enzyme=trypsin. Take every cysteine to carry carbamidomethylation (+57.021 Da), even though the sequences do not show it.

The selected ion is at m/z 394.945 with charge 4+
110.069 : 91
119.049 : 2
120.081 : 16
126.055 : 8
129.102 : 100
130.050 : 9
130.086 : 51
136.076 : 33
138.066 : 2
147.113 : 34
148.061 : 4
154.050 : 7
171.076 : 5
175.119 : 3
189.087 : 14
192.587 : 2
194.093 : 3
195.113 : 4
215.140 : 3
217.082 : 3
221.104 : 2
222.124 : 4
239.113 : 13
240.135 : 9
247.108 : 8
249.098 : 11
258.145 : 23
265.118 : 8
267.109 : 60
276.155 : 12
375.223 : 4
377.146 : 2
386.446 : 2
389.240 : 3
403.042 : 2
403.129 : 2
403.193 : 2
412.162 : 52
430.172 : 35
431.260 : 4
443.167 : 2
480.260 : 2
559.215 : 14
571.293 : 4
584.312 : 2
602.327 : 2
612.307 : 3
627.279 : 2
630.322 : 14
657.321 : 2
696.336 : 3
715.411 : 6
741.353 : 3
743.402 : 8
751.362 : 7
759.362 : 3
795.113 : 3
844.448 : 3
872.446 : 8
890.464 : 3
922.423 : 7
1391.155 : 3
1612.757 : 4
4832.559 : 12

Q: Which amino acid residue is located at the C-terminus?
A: K, that is, lysine.

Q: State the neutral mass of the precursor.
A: Applying (m/z − 1.00728) × 4 yields 1575.751 Da.

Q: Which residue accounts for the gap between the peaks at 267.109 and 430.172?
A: The spacing of 163.063 matches tyrosine (Y), whose residue mass is 163.063.

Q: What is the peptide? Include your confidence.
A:
#1 HEYESKREELEK - confident

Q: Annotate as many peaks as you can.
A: 129.102 = y(1)-H2O; 110.069 = immonium H; 267.109 = b(2); 412.162 = b(3)-H2O; 130.086 = y(1)-NH3; 430.172 = b(3); 147.113 = y(1); 136.076 = immonium Y; 258.145 = y(2)-H2O; 189.087 = internal-ES-CO; 559.215 = b(4); 239.113 = a(2); 276.155 = y(2); 249.098 = b(2)-H2O; 389.240 = y(3); 217.082 = internal-ES

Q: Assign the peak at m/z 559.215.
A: m/z 559.215 represents b(4), namely the first 4 residues (HEYE), charge 1+.

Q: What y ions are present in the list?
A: y1, y2 and y3.

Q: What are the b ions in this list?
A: b2, b3 and b4.

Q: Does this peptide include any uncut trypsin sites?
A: 2 altogether: after K6 and R7.